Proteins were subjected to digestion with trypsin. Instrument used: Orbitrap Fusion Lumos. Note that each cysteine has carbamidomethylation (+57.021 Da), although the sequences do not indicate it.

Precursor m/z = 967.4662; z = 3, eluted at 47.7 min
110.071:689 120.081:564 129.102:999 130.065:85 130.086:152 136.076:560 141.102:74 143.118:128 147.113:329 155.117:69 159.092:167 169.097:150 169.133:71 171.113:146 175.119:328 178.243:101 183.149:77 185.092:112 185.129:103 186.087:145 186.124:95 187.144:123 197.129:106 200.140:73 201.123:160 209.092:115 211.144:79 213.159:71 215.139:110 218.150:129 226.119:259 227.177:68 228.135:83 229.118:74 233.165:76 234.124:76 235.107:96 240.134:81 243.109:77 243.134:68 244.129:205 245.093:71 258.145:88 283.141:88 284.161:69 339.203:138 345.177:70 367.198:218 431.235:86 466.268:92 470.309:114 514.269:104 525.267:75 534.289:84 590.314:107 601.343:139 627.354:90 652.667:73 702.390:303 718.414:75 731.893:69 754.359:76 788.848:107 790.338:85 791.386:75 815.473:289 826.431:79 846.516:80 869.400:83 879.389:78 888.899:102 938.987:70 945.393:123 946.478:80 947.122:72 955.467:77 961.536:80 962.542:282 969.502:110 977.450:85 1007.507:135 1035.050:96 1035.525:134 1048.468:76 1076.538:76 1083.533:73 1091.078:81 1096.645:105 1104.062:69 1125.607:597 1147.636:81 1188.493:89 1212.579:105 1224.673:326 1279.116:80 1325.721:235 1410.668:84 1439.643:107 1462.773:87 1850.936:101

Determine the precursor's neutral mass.
Mass (neutral) 2899.377 Da, computed as (m/z − 1.00728) × 3.

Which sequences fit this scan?
DKTGGGWNAYTTADHTVYFLTGIAANR
Assignment confidence: 0.99

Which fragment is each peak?
175.119  y1
431.235  y4
601.343  y6
702.390  y7
815.473  y8
962.542  y9
1125.607  y10
1224.673  y11
1325.721  y12
1462.773  y13
731.893  y13++
1850.936  y17
1007.507  y18++
244.129  b2
345.177  b3
226.119  b2-H2O
143.118  GI-CO internal
171.113  GI internal
185.129  IA internal
186.087  NA internal
187.144  LT-CO internal
197.129  LT-H2O internal
201.123  TV internal
215.139  LT internal
235.107  AY internal
525.267  YFLT internal
110.071  imm. H
120.081  imm. F
136.076  imm. Y
159.092  imm. W